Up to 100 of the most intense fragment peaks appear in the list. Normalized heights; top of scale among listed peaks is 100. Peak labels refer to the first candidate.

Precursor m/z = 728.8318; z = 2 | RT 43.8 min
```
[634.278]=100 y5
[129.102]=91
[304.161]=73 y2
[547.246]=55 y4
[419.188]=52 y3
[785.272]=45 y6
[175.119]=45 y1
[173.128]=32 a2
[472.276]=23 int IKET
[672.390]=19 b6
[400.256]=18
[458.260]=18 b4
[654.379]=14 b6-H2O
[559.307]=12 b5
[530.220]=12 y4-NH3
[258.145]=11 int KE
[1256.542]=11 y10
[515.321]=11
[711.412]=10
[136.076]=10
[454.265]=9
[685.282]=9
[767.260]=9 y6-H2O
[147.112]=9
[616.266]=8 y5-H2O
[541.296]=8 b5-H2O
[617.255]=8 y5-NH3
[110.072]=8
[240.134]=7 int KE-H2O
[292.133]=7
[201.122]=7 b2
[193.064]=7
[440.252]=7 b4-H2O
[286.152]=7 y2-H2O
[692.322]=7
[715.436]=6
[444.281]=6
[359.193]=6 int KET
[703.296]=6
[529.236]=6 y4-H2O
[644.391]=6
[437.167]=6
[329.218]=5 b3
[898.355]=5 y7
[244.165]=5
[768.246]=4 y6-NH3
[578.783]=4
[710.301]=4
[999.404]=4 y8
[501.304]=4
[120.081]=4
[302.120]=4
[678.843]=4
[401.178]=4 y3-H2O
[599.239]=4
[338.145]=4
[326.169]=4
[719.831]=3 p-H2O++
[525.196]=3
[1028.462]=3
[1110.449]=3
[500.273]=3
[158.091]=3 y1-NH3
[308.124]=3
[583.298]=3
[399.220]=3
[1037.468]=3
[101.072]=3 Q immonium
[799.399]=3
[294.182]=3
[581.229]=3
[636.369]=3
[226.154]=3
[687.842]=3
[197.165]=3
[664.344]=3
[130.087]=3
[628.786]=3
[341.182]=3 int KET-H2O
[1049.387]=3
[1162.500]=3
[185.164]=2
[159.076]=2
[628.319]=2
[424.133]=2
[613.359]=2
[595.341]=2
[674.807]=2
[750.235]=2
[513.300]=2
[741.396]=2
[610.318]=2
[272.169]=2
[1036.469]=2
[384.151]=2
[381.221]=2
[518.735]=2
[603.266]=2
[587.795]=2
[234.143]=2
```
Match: SIKETIC(triox)SQDER 90%
Modifications: trioxidation on C7; Monoisotopic mass: 1455.6511 Da; Mass error: -1.4 ppm; Share of listed intensity explained: 63%; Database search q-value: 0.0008; Protein: Coronin-1C (Coro1c, Q9WUM4); Residues: 450-461

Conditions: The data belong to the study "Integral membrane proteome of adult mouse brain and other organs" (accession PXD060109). The sample analysed here came from Mus musculus. Sample details: genotype: wild type; material: bladder; extract: integral membrane fraction (carbonate-extracted); time: adult. Proteins were cut into peptides with trypsin.